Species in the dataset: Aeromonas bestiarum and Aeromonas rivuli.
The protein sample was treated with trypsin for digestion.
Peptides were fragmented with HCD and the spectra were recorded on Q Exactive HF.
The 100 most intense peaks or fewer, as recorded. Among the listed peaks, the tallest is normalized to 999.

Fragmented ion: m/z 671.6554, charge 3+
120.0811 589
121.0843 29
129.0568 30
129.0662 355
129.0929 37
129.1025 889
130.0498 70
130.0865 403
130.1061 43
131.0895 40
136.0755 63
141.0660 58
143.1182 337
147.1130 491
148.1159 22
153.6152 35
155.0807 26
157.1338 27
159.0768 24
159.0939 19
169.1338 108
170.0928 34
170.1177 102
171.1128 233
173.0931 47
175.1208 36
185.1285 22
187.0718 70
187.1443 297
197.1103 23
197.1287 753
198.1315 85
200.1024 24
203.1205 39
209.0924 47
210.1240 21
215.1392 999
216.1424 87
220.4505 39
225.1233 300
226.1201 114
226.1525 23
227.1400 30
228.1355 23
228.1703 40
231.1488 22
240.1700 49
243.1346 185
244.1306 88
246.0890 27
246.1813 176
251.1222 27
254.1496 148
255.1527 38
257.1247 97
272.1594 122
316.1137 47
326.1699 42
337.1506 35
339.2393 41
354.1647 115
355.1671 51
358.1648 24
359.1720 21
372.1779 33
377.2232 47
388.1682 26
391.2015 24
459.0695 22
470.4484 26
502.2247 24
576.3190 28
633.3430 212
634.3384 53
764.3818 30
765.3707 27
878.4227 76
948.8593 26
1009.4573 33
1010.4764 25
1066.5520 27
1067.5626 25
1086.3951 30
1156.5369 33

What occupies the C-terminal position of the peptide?
It is lysine (K).

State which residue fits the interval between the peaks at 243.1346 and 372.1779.
The gap is 129.0433, which matches glutamate (E), residue mass 129.0426.

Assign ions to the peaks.
a2 (215.14), y1-H2O (129.10), Imm-F (120.08), y1 (147.11), y1-NH3 (130.09), int GA (129.07), b2-H2O (225.12), y6 (633.34), b2 (243.13), y2 (246.18), b3-H2O (354.16), int GAQ (257.12), int DK (244.13), a2 isotope (216.14), y8 (878.42), b3-H2O isotope (355.17), y3 (377.22), y1-H2O isotope (130.11), y1-NH3 isotope (131.09), y2-H2O (228.17), b3 (372.18), y9 (1009.46), y10 (1156.54), y7 (764.38), Imm-F isotope (121.08), y5 (576.32), int MN (246.09), int MGAQ (388.17), int LED (358.16), int DKF (391.20), int AQ (200.10), y1 isotope (148.12)

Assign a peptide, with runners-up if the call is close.
1) EIELEDKFMNMGAQMVK	99%

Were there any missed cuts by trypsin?
1; cleavage was missed after K7.